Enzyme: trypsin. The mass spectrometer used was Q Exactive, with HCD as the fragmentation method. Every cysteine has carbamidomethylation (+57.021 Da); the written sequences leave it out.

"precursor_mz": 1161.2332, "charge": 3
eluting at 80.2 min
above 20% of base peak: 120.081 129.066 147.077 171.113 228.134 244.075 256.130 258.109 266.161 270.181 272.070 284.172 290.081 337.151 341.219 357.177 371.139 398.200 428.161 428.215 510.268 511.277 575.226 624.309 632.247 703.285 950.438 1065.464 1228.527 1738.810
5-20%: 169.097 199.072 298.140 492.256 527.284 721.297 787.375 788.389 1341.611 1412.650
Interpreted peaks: 284.172 = y2 +HK | 510.268 = y4 +PE | 624.309 = y5 +N | 787.375 = y6 +Y | 950.438 = y7 +Y | 1065.464 = y8 +D | 1228.527 = y9 +Y | 1341.611 = y10 +L | 1412.650 = y11 +A | 1738.810 = y15 | 290.081 = b2 +EC | 721.297 = b7 | 266.161 = y2-H2O | 492.256 = y4-H2O | 272.070 = b2-H2O | 371.139 = b3-H2O | 428.161 = b4-H2O | 575.226 = b5-H2O | 632.247 = b6-H2O | 703.285 = b7-H2O | 129.066 = internal GA | 169.097 = internal PA | 171.113 = internal AV | 228.134 = internal VQ | 256.130 = internal PAS | 258.109 = internal QE | 270.181 = internal VAV | 341.219 = internal LVQ | 357.177 = internal VQE | 428.215 = internal AVQE | 120.081 = Imm-F
Putative peptide: ECVGFGAVQEVAVGLVQPASAALYDYYNPEHK - fairly high
Formula: C157H233N39O49S
Precursor mass error: +3.4 ppm
Share of listed intensity explained: 85%
Backbone bonds with an ion: 12 of 31
Residues whose order the peaks leave open: E1-C2, V3-A7, V8-Q17, P18-A21, P29-E30, H31-K32